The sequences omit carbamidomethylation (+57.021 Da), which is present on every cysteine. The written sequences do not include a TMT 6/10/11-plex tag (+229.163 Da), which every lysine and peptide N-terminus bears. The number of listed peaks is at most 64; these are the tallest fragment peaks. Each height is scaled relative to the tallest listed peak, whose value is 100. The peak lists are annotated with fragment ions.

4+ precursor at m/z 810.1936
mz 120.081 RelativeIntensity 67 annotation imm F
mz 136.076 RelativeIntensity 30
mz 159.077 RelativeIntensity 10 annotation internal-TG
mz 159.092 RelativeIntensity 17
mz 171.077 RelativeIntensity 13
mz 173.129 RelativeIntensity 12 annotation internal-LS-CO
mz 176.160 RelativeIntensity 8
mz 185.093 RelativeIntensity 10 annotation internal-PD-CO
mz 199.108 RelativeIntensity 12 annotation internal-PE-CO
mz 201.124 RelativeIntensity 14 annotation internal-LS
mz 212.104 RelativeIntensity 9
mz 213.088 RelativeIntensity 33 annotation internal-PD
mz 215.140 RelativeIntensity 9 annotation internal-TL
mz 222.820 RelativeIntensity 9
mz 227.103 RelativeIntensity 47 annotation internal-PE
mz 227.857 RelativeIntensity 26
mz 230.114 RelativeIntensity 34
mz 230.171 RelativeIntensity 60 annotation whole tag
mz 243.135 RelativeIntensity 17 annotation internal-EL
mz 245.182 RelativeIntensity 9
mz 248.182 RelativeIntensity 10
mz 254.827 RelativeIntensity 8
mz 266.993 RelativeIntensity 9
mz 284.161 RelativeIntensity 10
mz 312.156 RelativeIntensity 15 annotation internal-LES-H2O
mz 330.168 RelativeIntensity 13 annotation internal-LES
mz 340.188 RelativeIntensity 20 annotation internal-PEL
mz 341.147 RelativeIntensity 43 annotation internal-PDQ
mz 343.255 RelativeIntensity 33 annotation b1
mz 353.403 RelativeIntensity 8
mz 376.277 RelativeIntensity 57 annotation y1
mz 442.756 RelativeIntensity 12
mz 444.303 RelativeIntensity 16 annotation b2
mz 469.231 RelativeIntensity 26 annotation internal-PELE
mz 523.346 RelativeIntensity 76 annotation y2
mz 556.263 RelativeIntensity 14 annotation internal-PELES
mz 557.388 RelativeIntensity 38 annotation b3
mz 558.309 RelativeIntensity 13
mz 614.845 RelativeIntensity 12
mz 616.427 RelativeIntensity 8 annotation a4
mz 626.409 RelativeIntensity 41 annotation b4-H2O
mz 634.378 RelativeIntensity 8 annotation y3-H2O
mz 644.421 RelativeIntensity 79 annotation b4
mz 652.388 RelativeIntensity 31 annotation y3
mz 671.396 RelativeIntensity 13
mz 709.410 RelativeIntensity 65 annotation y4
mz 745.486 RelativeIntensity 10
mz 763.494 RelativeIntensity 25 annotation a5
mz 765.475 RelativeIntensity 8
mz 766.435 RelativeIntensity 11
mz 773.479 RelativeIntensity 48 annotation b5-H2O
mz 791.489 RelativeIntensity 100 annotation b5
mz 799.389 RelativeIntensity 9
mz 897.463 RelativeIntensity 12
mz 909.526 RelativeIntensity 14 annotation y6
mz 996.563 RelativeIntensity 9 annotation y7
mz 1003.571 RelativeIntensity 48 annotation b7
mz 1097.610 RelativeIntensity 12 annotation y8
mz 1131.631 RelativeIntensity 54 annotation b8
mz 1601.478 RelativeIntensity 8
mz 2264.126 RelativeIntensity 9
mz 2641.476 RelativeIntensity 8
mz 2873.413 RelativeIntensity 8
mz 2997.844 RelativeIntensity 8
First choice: ITLSFPDQPELESLEVLTSVTGEFK (confident)
Modified residues: only the fixed ones; Monoisotopic mass: 3236.7474 Da; Matched intensity: 78%; Bond coverage: 14 of 24; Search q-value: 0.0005; Stretches of unproven order: P6-D7, P9-L17, V20-T21

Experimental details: Taxonomy: Drosophila melanogaster. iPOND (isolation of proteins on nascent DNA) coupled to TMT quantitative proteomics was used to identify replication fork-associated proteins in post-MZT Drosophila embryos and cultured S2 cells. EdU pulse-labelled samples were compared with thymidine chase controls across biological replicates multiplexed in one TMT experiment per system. Experimental condition: extract: iPOND streptavidin pull-down of EdU-labelled nascent chromatin; multiplexed conditions: EdU pulse and thymidine chase replicates. Digestion protease: trypsin. Fragmentation technique: HCD.